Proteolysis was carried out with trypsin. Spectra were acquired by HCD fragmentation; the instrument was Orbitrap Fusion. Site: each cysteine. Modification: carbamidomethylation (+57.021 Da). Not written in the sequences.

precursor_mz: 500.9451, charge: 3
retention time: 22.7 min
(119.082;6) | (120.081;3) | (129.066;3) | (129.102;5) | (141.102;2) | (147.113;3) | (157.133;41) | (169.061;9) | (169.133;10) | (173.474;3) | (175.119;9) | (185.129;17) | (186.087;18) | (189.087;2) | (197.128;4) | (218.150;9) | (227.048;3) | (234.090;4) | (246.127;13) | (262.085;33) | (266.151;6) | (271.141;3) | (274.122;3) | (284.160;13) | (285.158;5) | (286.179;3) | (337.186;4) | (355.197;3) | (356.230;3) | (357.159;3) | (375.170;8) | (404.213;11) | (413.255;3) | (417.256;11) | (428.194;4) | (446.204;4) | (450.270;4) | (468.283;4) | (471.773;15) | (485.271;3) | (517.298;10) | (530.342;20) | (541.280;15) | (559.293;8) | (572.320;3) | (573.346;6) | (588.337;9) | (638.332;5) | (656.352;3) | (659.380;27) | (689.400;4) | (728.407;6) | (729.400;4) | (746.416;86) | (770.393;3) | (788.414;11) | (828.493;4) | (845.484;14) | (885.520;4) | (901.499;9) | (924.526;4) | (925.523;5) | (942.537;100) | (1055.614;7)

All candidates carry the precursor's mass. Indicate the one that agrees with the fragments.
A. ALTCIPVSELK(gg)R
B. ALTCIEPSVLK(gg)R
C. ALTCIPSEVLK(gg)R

(A)

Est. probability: 0.99
Labelled peaks:
y(1): 175.119
y(2): 417.256
y(3): 530.342
y(4): 659.380
y(5): 746.416
y(6): 845.484
y(7): 942.537
y(7)++: 471.773
y(8): 1055.614
b(2): 185.129
b(3): 286.179
b(4): 446.204
b(5): 559.293
b(6): 656.352
y(5)-H2O: 728.407
y(5)-NH3: 729.400
y(7)-H2O: 924.526
y(7)-NH3: 925.523
b(4)-H2O: 428.194
b(5)-H2O: 541.280
b(6)-H2O: 638.332
a(2): 157.133
PV-CO internal: 169.133
PV internal: 197.128
TC-CO internal: 234.090
CI-CO internal: 246.127
TC internal: 262.085
PVS-H2O internal: 266.151
CI internal: 274.122
PVS internal: 284.160
LK(gg) internal: 356.230
LTC-H2O internal: 357.159
LTC internal: 375.170
ELK(gg) internal: 485.271